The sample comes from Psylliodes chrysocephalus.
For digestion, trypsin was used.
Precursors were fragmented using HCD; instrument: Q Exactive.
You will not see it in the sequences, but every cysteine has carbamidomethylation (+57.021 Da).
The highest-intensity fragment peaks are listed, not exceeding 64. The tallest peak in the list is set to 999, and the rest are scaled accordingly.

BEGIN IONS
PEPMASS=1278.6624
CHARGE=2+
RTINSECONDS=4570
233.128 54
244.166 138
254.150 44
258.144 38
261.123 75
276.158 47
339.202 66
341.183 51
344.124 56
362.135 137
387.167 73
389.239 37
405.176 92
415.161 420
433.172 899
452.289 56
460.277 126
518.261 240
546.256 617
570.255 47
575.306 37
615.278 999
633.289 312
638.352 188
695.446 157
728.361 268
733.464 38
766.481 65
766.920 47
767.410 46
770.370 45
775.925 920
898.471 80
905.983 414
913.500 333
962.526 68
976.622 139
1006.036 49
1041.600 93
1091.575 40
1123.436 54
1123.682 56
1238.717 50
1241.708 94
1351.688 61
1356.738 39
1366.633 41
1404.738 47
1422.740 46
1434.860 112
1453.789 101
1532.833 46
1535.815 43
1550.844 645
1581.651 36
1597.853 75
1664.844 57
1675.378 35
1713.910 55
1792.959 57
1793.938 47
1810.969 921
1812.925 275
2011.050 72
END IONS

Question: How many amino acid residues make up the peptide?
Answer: Residue count: 23.

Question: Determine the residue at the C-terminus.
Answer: Lysine, K.

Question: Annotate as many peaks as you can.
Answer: 276.16 y2+, 389.24 y3+, 460.28 y4+, 575.31 y5+, 913.50 y8+, 1041.60 y9+, 1241.71 y11+, 1356.74 y12+, 1453.79 y13+, 1550.84 y14+, 775.93 y14++, 1713.91 y15+, 1810.97 y16+, 905.98 y16++, 962.53 y17++, 1006.04 y18++, 362.14 b3+, 433.17 b4+, 546.26 b5+, 633.29 b6+, 258.14 y2-H2O+, 1532.83 y14-H2O+, 766.92 y14-H2O++, 767.41 y14-NH3++, 1792.96 y16-H2O+, 1793.94 y16-NH3+, 344.12 b3-H2O+, 415.16 b4-H2O+, 615.28 b6-H2O+, 728.36 b7-H2O+, 405.18 a4+, 518.26 a5+, 233.13 internal PY-CO, 261.12 internal PY, 339.20 internal PQL, 570.26 internal PYPPD, 638.35 internal PPDTVK

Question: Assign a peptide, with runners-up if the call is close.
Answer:
1) [Gln->pyro-Glu]-QYSAISIPYPPDTVKPQLDALEK, 99%